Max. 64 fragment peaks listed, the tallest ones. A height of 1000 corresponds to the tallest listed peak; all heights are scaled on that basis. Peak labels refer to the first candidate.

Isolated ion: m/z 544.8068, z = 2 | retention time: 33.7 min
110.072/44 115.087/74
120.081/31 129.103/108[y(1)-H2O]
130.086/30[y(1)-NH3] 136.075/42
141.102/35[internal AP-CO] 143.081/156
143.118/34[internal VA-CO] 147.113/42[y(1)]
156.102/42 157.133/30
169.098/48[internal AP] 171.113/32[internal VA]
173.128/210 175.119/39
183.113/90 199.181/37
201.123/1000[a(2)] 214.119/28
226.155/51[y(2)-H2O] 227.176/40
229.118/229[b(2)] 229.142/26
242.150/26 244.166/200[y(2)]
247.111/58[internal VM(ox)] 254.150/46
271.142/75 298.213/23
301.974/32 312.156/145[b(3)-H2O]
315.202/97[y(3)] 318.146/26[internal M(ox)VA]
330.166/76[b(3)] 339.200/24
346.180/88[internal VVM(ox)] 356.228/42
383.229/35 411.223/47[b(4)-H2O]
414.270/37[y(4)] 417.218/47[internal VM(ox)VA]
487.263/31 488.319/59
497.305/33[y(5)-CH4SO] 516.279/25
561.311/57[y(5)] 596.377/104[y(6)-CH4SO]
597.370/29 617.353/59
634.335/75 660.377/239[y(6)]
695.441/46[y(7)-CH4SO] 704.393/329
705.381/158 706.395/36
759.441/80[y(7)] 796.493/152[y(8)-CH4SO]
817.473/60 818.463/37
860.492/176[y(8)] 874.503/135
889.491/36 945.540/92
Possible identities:
- DITVVM(ox)VAPK [0.99]
Mods: oxidation on M6; Elemental formula: C48H85N11O15S; Calculated mass: 1087.5947 Da; Share of listed intensity explained: 59%; Bond coverage: 8 of 9; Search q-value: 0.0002; Order not fixed by the main ion series: D1-I2

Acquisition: The protease here was trypsin. Instrument used: Q Exactive. Fragmentation used: HCD.